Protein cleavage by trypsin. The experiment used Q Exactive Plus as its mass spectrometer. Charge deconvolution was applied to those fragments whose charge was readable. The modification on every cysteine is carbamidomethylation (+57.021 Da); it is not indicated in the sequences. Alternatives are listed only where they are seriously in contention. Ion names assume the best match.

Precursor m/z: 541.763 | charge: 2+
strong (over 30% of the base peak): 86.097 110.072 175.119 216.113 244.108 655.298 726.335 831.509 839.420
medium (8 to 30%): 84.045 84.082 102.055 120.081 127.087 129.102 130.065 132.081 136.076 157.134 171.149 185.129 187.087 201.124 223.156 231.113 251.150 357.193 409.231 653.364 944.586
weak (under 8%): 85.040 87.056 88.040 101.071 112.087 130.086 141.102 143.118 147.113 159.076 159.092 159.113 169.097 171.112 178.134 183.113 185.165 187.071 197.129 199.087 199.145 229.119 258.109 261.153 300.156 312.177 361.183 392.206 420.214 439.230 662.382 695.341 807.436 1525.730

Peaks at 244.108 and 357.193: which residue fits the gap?
The two peaks differ by 113.085; this matches leucine or isoleucine (L/I), residue mass 113.084.

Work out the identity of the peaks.
- y1 +R, 175.119
- y2 +H, 312.177
- y3 +P, 409.231
- y5 +DM, 655.298
- y6 +A, 726.335
- y7 +L, 839.420
- y7(2+), 420.214
- b2 +GW, 244.108
- b3 +L, 357.193
- y3-17, 392.206
- a2, 216.113
- int(LA-28), 157.134
- int(AD-28), 159.076
- int(LA), 185.129
- int(AD), 187.071
- int(LAD), 300.156
- immonium L/I, 86.097
- immonium D, 88.040
- immonium H, 110.072
- immonium R-17, 112.087
- immonium W, 159.092

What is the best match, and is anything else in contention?
GWLADMPHR (99%)

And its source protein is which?
Arginine deiminase (arcA_2, A0A144J8V4), residues 105 to 113; the same sequence is also encoded elsewhere (other genes: 2).

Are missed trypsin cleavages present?
None.

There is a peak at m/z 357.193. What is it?
m/z 357.193: b3, the first 3 residues (GWL), charge 1+.

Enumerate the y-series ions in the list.
y1, y2, y3, y5, y6 and y7.